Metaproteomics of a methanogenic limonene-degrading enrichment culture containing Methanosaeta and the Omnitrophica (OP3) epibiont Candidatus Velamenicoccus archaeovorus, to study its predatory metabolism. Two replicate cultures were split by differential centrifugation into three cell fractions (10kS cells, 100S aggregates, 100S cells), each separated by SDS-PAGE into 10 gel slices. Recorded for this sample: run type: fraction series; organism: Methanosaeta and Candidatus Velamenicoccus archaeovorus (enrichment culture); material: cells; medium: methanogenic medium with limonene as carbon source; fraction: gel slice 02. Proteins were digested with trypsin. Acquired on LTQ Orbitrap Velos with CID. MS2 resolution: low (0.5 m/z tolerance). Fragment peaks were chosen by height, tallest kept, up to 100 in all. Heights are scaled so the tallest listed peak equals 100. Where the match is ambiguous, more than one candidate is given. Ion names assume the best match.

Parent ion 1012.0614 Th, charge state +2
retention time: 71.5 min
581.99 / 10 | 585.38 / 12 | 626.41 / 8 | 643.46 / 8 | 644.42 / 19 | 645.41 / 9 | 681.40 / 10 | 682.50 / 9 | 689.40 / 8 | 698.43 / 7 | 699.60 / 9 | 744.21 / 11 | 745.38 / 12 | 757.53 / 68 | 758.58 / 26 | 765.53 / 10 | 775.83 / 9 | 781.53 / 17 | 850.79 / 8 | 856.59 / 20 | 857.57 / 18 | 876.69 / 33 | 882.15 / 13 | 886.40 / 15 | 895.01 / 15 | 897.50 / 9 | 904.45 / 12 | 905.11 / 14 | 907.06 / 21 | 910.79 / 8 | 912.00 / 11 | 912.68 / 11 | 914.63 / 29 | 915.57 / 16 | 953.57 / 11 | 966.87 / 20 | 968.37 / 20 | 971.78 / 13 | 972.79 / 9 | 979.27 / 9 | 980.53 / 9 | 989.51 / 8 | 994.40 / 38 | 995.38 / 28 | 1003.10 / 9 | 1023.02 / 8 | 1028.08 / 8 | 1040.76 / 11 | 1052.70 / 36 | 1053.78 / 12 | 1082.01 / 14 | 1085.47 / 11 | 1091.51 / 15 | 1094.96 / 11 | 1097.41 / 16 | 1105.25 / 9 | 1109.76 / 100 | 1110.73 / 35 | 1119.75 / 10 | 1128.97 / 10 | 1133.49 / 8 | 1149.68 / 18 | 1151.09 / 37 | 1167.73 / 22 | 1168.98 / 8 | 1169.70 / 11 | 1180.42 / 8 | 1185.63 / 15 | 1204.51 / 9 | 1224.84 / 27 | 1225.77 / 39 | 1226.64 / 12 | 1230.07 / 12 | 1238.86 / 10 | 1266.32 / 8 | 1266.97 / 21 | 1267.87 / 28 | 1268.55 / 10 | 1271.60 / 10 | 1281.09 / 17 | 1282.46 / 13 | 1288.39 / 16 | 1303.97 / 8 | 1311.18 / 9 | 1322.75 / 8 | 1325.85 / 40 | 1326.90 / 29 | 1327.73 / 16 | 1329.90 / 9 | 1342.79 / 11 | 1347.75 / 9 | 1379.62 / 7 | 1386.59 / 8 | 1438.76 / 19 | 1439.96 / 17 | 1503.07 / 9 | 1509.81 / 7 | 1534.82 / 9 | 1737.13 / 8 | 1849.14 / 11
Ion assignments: 644.42 (y5); 757.53 (y6); 856.59 (y7); 1052.70 (y9); 1109.76 (y10); 1224.84 (y11); 1325.85 (y12); 1438.76 (y13); 876.69 (y16(2+)); 585.38 (b6); 698.43 (b7); 914.63 (b9); 1167.73 (b12); 1849.14 (b18); 626.41 (y5-18); 681.40 (b7-17); 781.53 (b8-18); 897.50 (b9-17); 953.57 (b10-18); 1149.68 (b12-18); 1003.10 (precursor-18(2+)); 645.41 (y5+i); 758.58 (y6+i); 915.57 (b9+i); 1053.78 (y9+i); 1110.73 (y10+i); 1326.90 (y12+i); 1439.96 (y13+i)
Top candidate: VTAGQQLTDGPVVLQDILR [high]
PTMs: none
Chemical formula: C88H151N25O29
Calculated mass: 2022.1110 Da
Precursor mass error: -1.3 ppm
Matched intensity: 42%
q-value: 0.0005
Measured neutral mass: 2022.108 Da
Order not fixed by the main ion series: V1-A3, G4-Q6, P11-V12, Q15-L18